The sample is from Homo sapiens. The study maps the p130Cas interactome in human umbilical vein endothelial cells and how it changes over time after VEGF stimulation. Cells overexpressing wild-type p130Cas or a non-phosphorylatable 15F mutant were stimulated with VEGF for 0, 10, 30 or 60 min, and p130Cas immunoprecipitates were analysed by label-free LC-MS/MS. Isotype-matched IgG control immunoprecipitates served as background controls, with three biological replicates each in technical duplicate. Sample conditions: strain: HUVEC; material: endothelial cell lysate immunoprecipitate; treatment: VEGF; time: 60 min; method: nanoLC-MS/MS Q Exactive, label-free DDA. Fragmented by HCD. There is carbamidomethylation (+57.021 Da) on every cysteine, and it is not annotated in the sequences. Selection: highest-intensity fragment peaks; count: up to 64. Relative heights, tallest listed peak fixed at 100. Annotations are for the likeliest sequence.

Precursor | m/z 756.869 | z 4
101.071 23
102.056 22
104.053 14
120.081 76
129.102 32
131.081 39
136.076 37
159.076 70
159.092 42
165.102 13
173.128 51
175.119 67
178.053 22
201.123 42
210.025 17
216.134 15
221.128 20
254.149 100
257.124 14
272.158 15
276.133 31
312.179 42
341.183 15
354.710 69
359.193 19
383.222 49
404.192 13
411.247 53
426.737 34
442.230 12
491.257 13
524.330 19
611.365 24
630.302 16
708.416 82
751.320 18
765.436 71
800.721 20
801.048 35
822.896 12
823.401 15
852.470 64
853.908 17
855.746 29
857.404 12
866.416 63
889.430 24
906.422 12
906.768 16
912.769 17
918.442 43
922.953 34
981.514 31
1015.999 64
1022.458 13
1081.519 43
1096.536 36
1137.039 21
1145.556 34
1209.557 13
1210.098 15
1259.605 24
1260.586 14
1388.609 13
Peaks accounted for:
| m/z | ion |
|---|---|
| 175.119 | y(1) +R |
| 312.179 | y(2) +H |
| 411.247 | y(3) +V |
| 524.330 | y(4) +I |
| 611.365 | y(5) +S |
| 708.416 | y(6) +P |
| 354.710 | y(6)^2+ |
| 765.436 | y(7) +G |
| 383.222 | y(7)^2+ |
| 852.470 | y(8) +S |
| 426.737 | y(8)^2+ |
| 981.514 | y(9) +E |
| 491.257 | y(9)^2+ |
| 1096.536 | y(10) +D |
| 1259.605 | y(11) +Y |
| 630.302 | y(11)^2+ |
| 822.896 | y(14)^2+ +KQE |
| 866.416 | y(15)^2+ +S |
| 922.953 | y(16)^2+ +I |
| 1015.999 | y(17)^2+ +W |
| 1081.519 | y(18)^2+ +M |
| 1145.556 | y(19)^2+ +Q |
| 855.746 | y(21)^3+ +FQ |
| 889.430 | y(22)^3+ +T |
| 918.442 | y(23)^3+ +S |
| 159.076 | b(2) +AS |
| 272.158 | b(3) +L |
| 359.193 | b(4) +S |
| 857.404 | y(15)-H2O^2+ |
| 1137.039 | y(19)-NH3^2+ |
| 254.149 | b(3)-H2O |
| 341.183 | b(4)-H2O |
| 442.230 | b(5)-H2O |
| 131.081 | a(2) |
| 173.128 | internal SL-CO |
| 201.123 | internal SL |
| 216.134 | internal SK |
| 257.124 | internal QQ |
| 276.133 | internal FQ |
| 404.192 | internal FQQ |
| 101.071 | imm(Q) |
| 102.056 | imm(E) |
| 104.053 | imm(M) |
| 120.081 | imm(F) |
| 136.076 | imm(Y) |
| 159.092 | imm(W) |
| 823.401 | y(14)^2+ 13C |
Peptide: ASLSTFQQMWISKQEYDESGPSIVHR, probability 0.99
Modifications: none; Molecular formula: C133H202N36O43S; Bond coverage: 21 of 25; Precursor neutral mass: 3023.447 Da; Residues the ladder does not order: A1-S2, F6-Q7, K13-E15